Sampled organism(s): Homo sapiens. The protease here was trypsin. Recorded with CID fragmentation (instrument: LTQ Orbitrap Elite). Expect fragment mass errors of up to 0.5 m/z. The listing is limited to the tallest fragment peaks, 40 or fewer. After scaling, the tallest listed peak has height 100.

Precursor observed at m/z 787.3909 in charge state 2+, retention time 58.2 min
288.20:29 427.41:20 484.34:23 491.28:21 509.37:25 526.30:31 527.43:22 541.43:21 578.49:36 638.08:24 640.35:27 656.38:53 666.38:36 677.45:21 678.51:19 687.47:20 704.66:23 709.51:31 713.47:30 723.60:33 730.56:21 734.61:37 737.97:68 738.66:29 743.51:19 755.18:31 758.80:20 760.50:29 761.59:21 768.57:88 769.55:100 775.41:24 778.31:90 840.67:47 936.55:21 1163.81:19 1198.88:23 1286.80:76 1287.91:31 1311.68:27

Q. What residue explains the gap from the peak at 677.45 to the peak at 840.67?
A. The distance between the peaks is 163.22, which fits the residue mass of tyrosine (Y), 163.06.

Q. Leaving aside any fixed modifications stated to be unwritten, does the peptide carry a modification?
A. No, none.

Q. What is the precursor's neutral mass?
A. It comes to 1572.767 Da, via (m/z − 1.00728) × 2.

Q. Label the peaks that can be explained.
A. y3-NH3 (288.20) | b4 or y5 (491.28) | y6 (578.49) | y12(2+) (656.38) | y7 (677.45) | b6 (734.61) | parent-H2O(2+) (778.31) | y8 (840.67) | y11 (1198.88) | y12 (1311.68)

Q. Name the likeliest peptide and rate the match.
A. YVLDDQYVSSVGTK
Confidence: 99%

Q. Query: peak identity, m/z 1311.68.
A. The ion at m/z 1311.68 is y12, corresponding to the last 12 residues (LDDQYVSSVGTK), charge 1+.

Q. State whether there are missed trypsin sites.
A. No.

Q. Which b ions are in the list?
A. b6.

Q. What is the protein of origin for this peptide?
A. Cytoplasmic tyrosine-protein kinase BMX (BMX, P51813), residues 560 to 573.